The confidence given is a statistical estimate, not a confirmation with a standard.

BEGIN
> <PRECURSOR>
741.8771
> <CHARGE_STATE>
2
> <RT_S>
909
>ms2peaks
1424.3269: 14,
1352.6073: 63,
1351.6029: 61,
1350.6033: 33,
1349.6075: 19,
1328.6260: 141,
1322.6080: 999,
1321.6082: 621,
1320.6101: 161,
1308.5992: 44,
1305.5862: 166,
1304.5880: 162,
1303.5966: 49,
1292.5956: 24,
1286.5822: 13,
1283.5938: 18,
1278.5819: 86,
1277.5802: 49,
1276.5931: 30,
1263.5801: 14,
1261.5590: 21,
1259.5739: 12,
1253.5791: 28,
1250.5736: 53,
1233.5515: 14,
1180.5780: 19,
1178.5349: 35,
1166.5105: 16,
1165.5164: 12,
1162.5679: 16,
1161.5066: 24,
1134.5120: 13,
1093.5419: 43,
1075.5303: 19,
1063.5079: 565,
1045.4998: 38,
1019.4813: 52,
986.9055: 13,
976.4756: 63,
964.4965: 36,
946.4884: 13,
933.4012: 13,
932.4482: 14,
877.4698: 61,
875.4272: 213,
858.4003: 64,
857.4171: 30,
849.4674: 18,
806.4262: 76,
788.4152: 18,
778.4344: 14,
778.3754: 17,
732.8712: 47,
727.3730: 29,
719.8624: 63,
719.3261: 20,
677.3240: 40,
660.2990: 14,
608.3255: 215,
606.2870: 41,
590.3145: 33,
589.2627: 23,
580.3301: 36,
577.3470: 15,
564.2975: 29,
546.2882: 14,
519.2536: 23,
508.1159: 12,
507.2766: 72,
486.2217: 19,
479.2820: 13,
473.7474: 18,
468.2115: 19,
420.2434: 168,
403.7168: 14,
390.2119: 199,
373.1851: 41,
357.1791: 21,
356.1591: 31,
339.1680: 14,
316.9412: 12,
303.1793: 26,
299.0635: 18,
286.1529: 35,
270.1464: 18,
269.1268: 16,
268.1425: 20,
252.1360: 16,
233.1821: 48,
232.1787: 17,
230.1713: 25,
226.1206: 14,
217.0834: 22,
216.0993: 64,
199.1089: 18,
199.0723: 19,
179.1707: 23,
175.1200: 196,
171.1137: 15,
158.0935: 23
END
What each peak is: {"175.12": "y1", "303.18": "y2", "390.21": "y3", "519.25": "y4", "606.29": "y5", "677.32": "y6", "339.17": "y6(2+)", "778.38": "y7", "875.43": "y8", "976.48": "y9", "1063.51": "y10", "420.24": "b1", "507.28": "b2", "608.33": "b3", "806.43": "b5", "877.47": "b6", "964.50": "b7", "1093.54": "b8", "1180.58": "b9", "158.09": "y1-17", "286.15": "y2-17", "373.19": "y3-17", "589.26": "y5-17", "660.30": "y6-17", "857.42": "y8-18", "858.40": "y8-17", "1045.50": "y10-18", "590.31": "b3-18", "788.42": "b5-18", "946.49": "b7-18", "1075.53": "b8-18", "1162.57": "b9-18", "479.28": "a2", "580.33": "a3", "778.43": "a5", "849.47": "a6", "732.87": "precursor-18(2+)", "171.11": "int(TP-28)", "199.07": "int(SE-18)", "199.11": "int(TP)", "216.10": "int(SQ)", "217.08": "int(SE)", "252.14": "int(PTA-18)", "270.15": "int(PTA)", "357.18": "int(PTAS)", "486.22": "int(PTASE)"}
Likeliest peptide: (+304.21)-DSTPTASESQR - very high
Elemental formula: C53[13C]7H100N16[15N]2O25 | Precursor mass error: +7.7 ppm | Cleavages seen: 10 of 10 | Protein match: Protein bassoon (Bsn, O88737) | Position in protein: 3252-3262

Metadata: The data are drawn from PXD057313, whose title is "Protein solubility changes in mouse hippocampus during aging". The analysed material came from Mus musculus. Hippocampal tissue fractions run on short gels, in-gel trypsin digestion, TMT18-plex labelling, pooled, basic pH RP fractionation, nano C18 90 min gradient LC-MS/MS on Orbitrap Exploris 480, data-dependent HCD. Conditions of this sample: run type: fraction series; material: hippocampus; fraction: 12. Digestion was done with trypsin. Fragmentation by HCD; spectra measured on Orbitrap Exploris 480.